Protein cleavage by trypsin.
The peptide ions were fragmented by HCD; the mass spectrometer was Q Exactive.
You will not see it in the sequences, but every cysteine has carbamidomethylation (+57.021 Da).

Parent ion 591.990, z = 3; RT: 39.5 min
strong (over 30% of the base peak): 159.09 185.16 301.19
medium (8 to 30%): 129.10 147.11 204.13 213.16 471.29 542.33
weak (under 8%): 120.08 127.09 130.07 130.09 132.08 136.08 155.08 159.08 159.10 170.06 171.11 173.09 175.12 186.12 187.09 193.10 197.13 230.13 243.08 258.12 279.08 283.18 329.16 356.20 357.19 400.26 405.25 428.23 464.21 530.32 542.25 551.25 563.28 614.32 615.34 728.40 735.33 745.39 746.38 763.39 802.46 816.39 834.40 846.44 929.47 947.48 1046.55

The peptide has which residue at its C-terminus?
Lysine, i.e. K.

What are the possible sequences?
IVGYKDSPSVWAAVPGK, 99%

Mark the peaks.
127.09 -> internal PG-CO; 129.10 -> y1-H2O; 130.09 -> y1-NH3; 136.08 -> imm. Y; 147.11 -> y1; 155.08 -> internal PG; 159.09 -> imm. W; 171.11 -> internal AV; 185.16 -> a2; 186.12 -> y2-H2O; 197.13 -> internal VP; 204.13 -> y2; 213.16 -> b2; 230.13 -> internal WA-CO; 258.12 -> internal WA; 283.18 -> y3-H2O; 301.19 -> y3; 329.16 -> internal WAA; 356.20 -> y7-NH3 2+; 357.19 -> internal VWA; 400.26 -> y4; 428.23 -> internal VWAA; 464.21 -> internal GYKD; 471.29 -> y5; 542.33 -> y6; 728.40 -> y7; 745.39 -> b7-H2O; 746.38 -> b7-NH3; 763.39 -> b7; 929.47 -> b9-H2O; 947.48 -> b9; 1046.55 -> b10

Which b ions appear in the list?
b2, b7, b9 and b10.